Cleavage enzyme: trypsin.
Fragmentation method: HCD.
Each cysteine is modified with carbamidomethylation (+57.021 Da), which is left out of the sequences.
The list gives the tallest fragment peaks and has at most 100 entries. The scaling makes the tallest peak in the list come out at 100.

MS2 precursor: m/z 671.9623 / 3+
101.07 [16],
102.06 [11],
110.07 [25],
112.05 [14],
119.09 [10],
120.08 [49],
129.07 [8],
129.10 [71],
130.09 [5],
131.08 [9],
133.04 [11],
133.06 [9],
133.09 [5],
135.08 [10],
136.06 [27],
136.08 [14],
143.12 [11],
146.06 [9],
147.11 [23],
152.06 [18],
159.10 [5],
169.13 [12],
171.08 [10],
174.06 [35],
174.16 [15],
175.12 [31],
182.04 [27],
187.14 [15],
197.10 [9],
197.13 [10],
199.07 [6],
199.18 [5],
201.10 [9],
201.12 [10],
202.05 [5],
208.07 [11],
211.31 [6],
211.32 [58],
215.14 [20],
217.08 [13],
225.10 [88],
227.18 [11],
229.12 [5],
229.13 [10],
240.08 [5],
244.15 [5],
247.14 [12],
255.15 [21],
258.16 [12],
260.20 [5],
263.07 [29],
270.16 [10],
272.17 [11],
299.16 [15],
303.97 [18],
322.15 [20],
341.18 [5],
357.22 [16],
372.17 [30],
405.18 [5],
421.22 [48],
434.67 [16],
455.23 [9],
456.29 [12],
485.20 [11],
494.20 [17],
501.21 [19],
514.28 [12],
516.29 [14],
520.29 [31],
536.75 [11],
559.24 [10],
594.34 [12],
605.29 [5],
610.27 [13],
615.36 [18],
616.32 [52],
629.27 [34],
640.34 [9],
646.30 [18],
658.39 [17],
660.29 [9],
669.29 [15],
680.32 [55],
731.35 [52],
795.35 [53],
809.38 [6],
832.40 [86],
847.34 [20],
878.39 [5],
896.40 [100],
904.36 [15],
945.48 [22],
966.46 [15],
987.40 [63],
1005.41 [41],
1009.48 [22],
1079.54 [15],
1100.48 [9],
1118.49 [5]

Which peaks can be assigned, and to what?
175.12 y1; 322.15 y2; 421.22 y3; 520.29 y4; 680.32 y5; 795.35 y6; 896.40 y7; 1009.48 y8; 225.10 b2; 372.17 b3; 501.21 b4; 629.27 b5; 847.34 b6; 904.36 b7; 1005.41 b8; 1118.49 b9; 610.27 b10^2; 258.16 y2-CH4SO; 357.22 y3-CH4SO; 456.29 y4-CH4SO; 616.32 y5-CH4SO; 731.35 y6-CH4SO; 832.40 y7-CH4SO; 878.39 y7-H2O; 945.48 y8-CH4SO; 987.40 b8-H2O; 494.20 b8-H2O^2; 1100.48 b9-H2O; 197.10 a2; 187.14 internal-TL-CO; 197.13 internal-TL-H2O; 199.07 internal-TD-H2O; 215.14 internal-TL; 217.08 internal-TD; 405.18 internal-FEQ; 101.07 immonium Q; 102.06 immonium E; 110.07 immonium H; 120.08 immonium F; 133.04 immonium C(cam)

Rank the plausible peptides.
SHFEQW[Dioxidation]GTLTDCVVM[Oxidation]R
Estimated confidence: 0.90

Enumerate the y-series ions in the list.
y1, y2, y3, y4, y5, y6, y7 and y8.

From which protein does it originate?
Heterogeneous nuclear ribonucleoprotein A1 (Hnrnpa1, P49312), residues 32 to 47.

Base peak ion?
The annotation at m/z 896.40 is y7, which stands for the last 7 residues (TDCVVMR), charge 1+.

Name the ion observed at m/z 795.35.
m/z 795.35 is due to y6, that is, the last 6 residues (DCVVMR), charge 1+.